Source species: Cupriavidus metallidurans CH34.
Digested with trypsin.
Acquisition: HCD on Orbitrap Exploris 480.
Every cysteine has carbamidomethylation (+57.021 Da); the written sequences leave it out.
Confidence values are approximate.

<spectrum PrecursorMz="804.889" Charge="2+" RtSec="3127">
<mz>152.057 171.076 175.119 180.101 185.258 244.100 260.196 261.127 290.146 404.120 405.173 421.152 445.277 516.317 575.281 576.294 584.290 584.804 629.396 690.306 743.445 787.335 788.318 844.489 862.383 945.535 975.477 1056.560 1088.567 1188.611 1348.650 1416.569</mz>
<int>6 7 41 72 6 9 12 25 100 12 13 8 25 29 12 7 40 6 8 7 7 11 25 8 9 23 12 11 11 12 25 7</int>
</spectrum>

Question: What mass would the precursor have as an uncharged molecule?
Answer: Using (m/z − 1.00728) × 2, the mass is 1607.763 Da.

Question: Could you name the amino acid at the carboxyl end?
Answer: Lysine, symbol K.

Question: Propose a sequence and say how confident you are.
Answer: {"LM(+15.99)CDQTTNIAGQLK": 0.99}

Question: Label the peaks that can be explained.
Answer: y2+ 260.196, b2+ 261.127, int(CDQ) 404.120, b3+ 421.152, y4+ 445.277, y5+ 516.317, y6+ 629.396, y7+ 743.445, y8+ 844.489, y9+ 945.535, y10-NH3+ 1056.560, y11+ 1188.611, y12+ 1348.650

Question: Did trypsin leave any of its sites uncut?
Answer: None.

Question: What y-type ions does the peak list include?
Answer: y2, y4, y5, y6, y7, y8, y9, y11 and y12.

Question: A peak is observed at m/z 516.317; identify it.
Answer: m/z 516.317 is assigned as y5+, that is, the last 5 residues (AGQLK), charge 1+.

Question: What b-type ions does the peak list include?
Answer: b2 and b3.